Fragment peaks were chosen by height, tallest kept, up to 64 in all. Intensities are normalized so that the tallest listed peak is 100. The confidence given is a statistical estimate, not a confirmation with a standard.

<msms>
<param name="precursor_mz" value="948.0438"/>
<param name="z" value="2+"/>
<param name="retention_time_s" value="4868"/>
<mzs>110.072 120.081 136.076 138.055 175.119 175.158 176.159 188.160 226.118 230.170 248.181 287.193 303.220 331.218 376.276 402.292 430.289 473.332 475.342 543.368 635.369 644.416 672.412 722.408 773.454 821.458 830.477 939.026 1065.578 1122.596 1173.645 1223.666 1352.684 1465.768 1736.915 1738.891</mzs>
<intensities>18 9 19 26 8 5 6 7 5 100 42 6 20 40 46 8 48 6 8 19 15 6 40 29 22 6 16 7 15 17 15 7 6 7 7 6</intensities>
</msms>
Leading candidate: [+229.1629]-TVLETGPFVSC[+57.0215]VK[+229.1629], 0.99
Chemical formula: C80[13C]8H145N17[15N]2O24S
Calculated monoisotopic mass: 1894.0640 Da
Intensity explained: 76%
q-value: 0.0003
From protein: Serotransferrin (TF, A0ABI7XZV6)
Species: Felis catus
Measured neutral mass: 1894.073 Da
Order taken from the database: P7-F8
Peak identities: 120.081 Imm-F; 230.170 intact tag; 303.220 a1; 331.218 b1; 376.276 y1; 402.292 a2; 430.289 b2; 475.342 y2; 543.368 b3; 635.369 y3; 644.416 a4; 672.412 b4; 722.408 y4; 773.454 b5; 821.458 y5; 830.477 b6; 939.026 p-H2O++; 1065.578 y7; 1122.596 y8; 1173.645 b9; 1223.666 y9; 1352.684 y10; 1465.768 y11

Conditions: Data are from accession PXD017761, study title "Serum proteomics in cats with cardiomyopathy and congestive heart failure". The origin of the sample is Felis catus. Sample conditions: material: serum. Cleaved with trypsin. Instrument for these spectra: Q Exactive.